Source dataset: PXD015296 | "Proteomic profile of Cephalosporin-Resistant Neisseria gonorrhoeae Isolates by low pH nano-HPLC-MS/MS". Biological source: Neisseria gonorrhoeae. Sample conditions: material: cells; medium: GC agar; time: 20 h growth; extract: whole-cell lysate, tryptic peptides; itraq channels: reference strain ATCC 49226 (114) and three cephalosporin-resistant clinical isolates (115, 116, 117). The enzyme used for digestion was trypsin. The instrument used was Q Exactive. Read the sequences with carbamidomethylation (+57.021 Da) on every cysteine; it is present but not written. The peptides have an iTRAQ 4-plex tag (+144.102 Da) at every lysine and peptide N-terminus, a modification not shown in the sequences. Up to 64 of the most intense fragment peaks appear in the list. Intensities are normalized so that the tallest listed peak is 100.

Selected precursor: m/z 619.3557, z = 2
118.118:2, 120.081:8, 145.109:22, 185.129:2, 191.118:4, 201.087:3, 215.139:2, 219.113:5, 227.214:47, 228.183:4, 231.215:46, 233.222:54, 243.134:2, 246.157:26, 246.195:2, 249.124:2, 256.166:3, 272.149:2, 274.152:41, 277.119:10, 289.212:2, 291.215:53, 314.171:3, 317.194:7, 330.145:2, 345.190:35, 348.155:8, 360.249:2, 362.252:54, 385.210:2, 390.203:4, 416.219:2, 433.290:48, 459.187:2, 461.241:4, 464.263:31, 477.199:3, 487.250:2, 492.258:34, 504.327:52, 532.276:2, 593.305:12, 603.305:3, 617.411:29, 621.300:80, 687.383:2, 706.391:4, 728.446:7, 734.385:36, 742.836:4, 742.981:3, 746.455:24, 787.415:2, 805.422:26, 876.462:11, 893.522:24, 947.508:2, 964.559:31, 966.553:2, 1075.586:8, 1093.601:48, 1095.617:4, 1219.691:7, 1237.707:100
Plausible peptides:
1. EAFELAAAK - confident
Mods: only the fixed ones
Molecular formula: C51[13C]6H92N12[15N]2O16
Error: +0.9 ppm
Source protein: Large ribosomal subunit protein uL16 (rplP, Q5F5T4)
Protein positions: 116-124
Stretches of unproven order: none
Peak identities:
118.118:2 (n/a), 120.081:8 (imm F), 145.109:22 (whole tag), 185.129:2 (int. LA), 191.118:4 (int. AF-CO), 201.087:3 (n/a), 215.139:2 (int. EL-CO), 219.113:5 (int. AF), 227.214:47 (n/a), 228.183:4 (n/a), 231.215:46 (n/a), 233.222:54 (n/a), 243.134:2 (int. EL), 246.157:26 (a1), 246.195:2 (n/a), 249.124:2 (int. FE-CO), 256.166:3 (int. LAA), 272.149:2 (n/a), 274.152:41 (b1), 277.119:10 (int. FE), 289.212:2 (n/a), 291.215:53 (y1), 314.171:3 (int. ELA), 317.194:7 (a2), 330.145:2 (int. AFE-H2O), 345.190:35 (b2), 348.155:8 (int. AFE), 360.249:2 (n/a), 362.252:54 (y2), 385.210:2 (int. ELAA), 390.203:4 (int. FEL), 416.219:2 (n/a), 433.290:48 (y3), 459.187:2 (n/a), 461.241:4 (int. AFEL), 464.263:31 (a3), 477.199:3 (n/a), 487.250:2 (n/a), 492.258:34 (b3), 504.327:52 (y4), 532.276:2 (n/a), 593.305:12 (a4), 603.305:3 (n/a), 617.411:29 (y5), 621.300:80 (b4), 687.383:2 (n/a), 706.391:4 (a5), 728.446:7 (y6-H2O), 734.385:36 (b5), 742.836:4 (n/a), 742.981:3 (n/a), 746.455:24 (y6), 787.415:2 (b6-H2O), 805.422:26 (b6), 876.462:11 (b7), 893.522:24 (y7), 947.508:2 (n/a), 964.559:31 (y8), 966.553:2 (n/a), 1075.586:8 (n/a), 1093.601:48 (n/a), 1095.617:4 (n/a), 1219.691:7 (n/a), 1237.707:100 (precursor)